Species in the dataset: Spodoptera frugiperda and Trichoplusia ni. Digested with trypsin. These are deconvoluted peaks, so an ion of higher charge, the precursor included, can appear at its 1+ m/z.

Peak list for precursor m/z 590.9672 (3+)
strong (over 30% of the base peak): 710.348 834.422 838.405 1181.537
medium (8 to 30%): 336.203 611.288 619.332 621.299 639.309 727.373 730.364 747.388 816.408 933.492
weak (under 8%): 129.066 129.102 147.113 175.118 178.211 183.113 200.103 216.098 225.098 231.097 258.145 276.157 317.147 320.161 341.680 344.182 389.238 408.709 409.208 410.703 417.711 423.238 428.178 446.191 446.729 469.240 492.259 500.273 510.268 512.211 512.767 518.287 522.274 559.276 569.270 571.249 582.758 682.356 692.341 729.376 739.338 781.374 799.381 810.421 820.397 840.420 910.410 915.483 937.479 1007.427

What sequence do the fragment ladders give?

Precursor m/z 590.9672 at 3+ works out to 1769.880 Da neutral mass.

y ions, from the C-terminus, starting at water plus a proton (19.018):
y1 147.113: +128.095 = K
y2 276.157: +129.044 = E
y3 389.238: +113.081 = L/I
y4 518.287: +129.049 = E
y5 619.332: +101.045 = T
y6 747.388: +128.056 = Q
y7 834.422: +87.034 = S
y8 933.492: +99.070 = V
The whole peptide (MH+) lies 837.40 above the last y ion, matching unidentified residues

Reading the b ions from the N-terminus, with a proton (1.007) as the start:
b(n) 336.203: +335.196 = unidentified residues
b(n) 423.238: +87.035 = S
b(n) 510.268: +87.030 = S
b(n) 639.309: +129.041 = E
b(n) 710.348: +71.039 = A
b(n) 838.405: +128.057 = Q
b(n) 937.479: +99.074 = V

These singly charged ions give only part of the sequence: [335.196 Da]SSEAQVSQTELEK. Any L could be I.

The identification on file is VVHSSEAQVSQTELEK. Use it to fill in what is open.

- VVH: calculated 335.196, observed 335.196
Its calculated mass is 1769.880 Da, and the precursor gives 1769.880.

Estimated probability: 99%
Ion assignments: y(1)-18 at 129.102 | y(1) at 147.113 | int AQ at 200.103 | int SQ at 216.098 | int HS at 225.098 | int TE at 231.097 | y(2)-18 at 258.145 | y(2) at 276.157 | int SQT at 317.147 | b(6)(2+) at 320.161 | b(3) at 336.203 | int TEL at 344.182 | y(3) at 389.238 | y(7)-18(2+) at 408.709 | y(7)-18(2+)+i at 409.208 | b(8)-18(2+) at 410.703 | y(7)(2+) at 417.711 | b(4) at 423.238 | int SQTE at 446.191 | b(9)(2+) at 469.240 | b(5)-18 at 492.259 | y(4)-18 at 500.273 | b(5) at 510.268 | y(4) at 518.287 | y(9)-18(2+) at 522.274 | y(5) at 619.332 | b(6)-18 at 621.299 | b(6) at 639.309 | a(7) at 682.356 | b(7)-18 at 692.341 | b(7) at 710.348 | y(6)-18 at 729.376 | y(6)-17 at 730.364 | y(6) at 747.388 | y(7)-18 at 816.408 | b(8)-18 at 820.397 | y(7) at 834.422 | b(8) at 838.405 | y(8)-18 at 915.483 | y(8) at 933.492 | b(9) at 937.479